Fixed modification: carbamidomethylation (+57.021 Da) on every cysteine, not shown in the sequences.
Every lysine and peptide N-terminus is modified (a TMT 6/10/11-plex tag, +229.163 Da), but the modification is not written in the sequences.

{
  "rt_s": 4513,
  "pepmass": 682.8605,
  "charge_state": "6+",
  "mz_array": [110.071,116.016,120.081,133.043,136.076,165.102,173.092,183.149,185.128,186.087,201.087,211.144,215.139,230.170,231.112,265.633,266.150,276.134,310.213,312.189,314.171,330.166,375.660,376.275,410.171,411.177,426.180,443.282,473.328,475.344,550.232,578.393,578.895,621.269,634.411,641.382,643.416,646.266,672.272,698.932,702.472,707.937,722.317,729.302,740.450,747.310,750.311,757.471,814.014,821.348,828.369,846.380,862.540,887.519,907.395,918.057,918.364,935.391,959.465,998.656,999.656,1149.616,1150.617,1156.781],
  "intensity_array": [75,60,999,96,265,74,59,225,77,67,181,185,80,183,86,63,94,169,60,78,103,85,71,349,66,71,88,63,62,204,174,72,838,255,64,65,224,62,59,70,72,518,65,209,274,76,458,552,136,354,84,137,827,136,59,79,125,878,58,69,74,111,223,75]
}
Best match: CCAEANPPACYGTVLAEFQPLVEEPKNLVK - 90%
PTMs: only the fixed ones
Chemical formula: C173[13C]12H294N41[15N]3O53S3
Monoisotopic mass: 4091.1139 Da
Bond coverage: 14 of 29
Protein match: Albumin (Alb, P07724)
Position in protein: 384-413
Measured neutral mass: 4091.119 Da
Order not shown by the fragments: C1-C2, P7-Q19, P25-K26, N27-L28
Labelled peaks:
120.08: immonium F
935.39: b6
578.90: y6^2
862.54: y11^2
757.47: y9^2
707.94: y8^2
750.31: b4
821.35: b5
376.28: y1
136.08: immonium Y
621.27: b3
183.15: PL-CO internal
643.42: y7^2
475.34: y2
211.14: PL internal
230.17: tag ion
201.09: AE internal
550.23: b2
276.13: FQ internal
814.01: y10^2
918.36: b6-NH3
314.17: LAE internal
133.04: immonium C(cam)
266.15: PPA internal
426.18: PPAC internal
918.06: y12-NH3^2
185.13: LA internal
1156.78: y6
702.47: y4
698.93: y8-H2O^2
186.09: AN internal
722.32: a4
634.41: y7-H2O^2
646.27: PPACYG internal
310.21: PLV internal
907.40: a6
173.09: AE-CO internal

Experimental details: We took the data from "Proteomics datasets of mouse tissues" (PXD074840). The sample analysed here came from Mus musculus. Sample conditions: strain: C57BL/6N; sex: male and female mixed in TMT set. The peptides come from proteins digested with trypsin. For these measurements the instrument was Orbitrap Exploris 240 and fragmentation was done by HCD.